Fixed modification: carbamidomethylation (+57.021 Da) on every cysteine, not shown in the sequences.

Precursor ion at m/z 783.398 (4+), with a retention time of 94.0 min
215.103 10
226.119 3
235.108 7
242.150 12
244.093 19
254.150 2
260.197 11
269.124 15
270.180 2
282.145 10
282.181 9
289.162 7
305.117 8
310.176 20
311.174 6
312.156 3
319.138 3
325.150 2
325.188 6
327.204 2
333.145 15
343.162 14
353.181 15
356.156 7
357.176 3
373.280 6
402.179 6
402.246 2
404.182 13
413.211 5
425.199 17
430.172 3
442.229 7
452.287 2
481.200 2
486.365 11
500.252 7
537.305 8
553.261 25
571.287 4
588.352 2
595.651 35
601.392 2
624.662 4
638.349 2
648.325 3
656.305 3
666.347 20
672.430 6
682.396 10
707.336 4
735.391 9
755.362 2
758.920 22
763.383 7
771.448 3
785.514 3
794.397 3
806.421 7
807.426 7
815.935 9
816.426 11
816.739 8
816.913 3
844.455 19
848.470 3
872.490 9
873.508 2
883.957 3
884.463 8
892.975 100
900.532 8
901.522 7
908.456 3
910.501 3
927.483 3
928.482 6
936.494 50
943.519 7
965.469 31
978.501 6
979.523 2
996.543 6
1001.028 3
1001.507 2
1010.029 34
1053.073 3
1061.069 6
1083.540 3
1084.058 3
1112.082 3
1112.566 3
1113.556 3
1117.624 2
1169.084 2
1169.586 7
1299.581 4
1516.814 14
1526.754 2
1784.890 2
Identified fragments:
260.197  y2+ +LK
373.280  y3+ +L
486.365  y4+ +I
601.392  y5+ +D
672.430  y6+ +A
785.514  y7+ +L
900.532  y8+ +D
588.352  y10++ +FK
1516.814  y13+ +PDE
758.920  y13++
815.935  y14++ +N
844.455  y15++ +G
892.975  y16++ +P
595.651  y16+++
936.494  y17++ +S
624.662  y17+++
1010.029  y18++ +F
1083.540  y19++ +F
1112.082  y20++ +G
1169.084  y21++ +N
310.176  b3+ +[-17.0265]-QVV
425.199  b4+ +D
553.261  b5+ +Q
666.347  b6+ +I
794.397  b7+ +Q
908.456  b8+ +N
965.469  b9+ +G
807.426  y14-NH3++
883.957  y16-H2O++
884.463  y16-NH3++
927.483  y17-H2O++
1001.028  y18-H2O++
1001.507  y18-NH3++
648.325  b6-H2O+
282.181  a3+
638.349  a6+
215.103  VD internal
235.108  FS internal
242.150  QI internal
244.093  DQ internal
269.124  PGN internal
319.138  NGF internal
343.162  VDQ internal
356.156  SPGN internal
357.176  DQI internal
413.211  IQNG internal
442.229  VVDQ internal
481.200  PGNPD internal
Best hit: [-17.0265]-QVVDQIQNGFFSPGNPDEFKDLADILLK
Est. probability: 0.99
PTMs: cyclisation to pyroglutamate on the N-terminus; Intensity explained: 68%; Bond coverage: 21 of 27; Precursor neutral mass: 3129.563 Da

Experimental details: The sample is from Psylliodes chrysocephalus. Sample conditions: material: whole body, adult females (pool of 4). Digestion enzyme: trypsin. Precursors were fragmented using HCD; instrument: Q Exactive.